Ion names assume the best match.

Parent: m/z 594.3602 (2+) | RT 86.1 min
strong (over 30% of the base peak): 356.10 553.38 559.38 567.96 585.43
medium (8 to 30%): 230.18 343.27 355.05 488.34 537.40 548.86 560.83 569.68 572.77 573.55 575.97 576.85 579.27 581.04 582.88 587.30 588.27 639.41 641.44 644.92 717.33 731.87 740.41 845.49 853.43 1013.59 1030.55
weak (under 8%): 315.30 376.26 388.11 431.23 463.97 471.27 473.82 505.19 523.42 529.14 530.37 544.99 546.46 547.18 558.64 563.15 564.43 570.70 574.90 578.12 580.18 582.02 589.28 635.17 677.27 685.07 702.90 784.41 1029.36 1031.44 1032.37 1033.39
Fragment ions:
y4	547.18
y6 +GL	717.33
y7 +Q	845.49
b1 +[+229.1629]-L	343.27
b2 +Q	471.27
b4 +GL	641.44
b5 +V	740.41
b6 +L	853.43
b7 +C[+57.0215]	1013.59
y3-NH3	431.23
a1	315.30
p-H2O²⁺	585.43
Best candidate: [+229.1629]-LQGLVLC[+57.0215]R
Probability correct: 98%
Formula: C49[13C]4H95N14[15N]O13S; Explained intensity: 19%; Cleavages seen: 6 of 7; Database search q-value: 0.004; Source protein: Midasin (Mdn1, A2ANY6); Protein's organism: Mus musculus; Precursor neutral mass: 1186.706 Da; Residues the ladder does not order: G3-L4

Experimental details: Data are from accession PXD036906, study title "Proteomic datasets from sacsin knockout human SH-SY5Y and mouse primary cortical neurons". The specimen is from Mus musculus. Cleaved with trypsin. Peptides were fragmented with CID. Expect fragment mass errors of up to 0.5 m/z.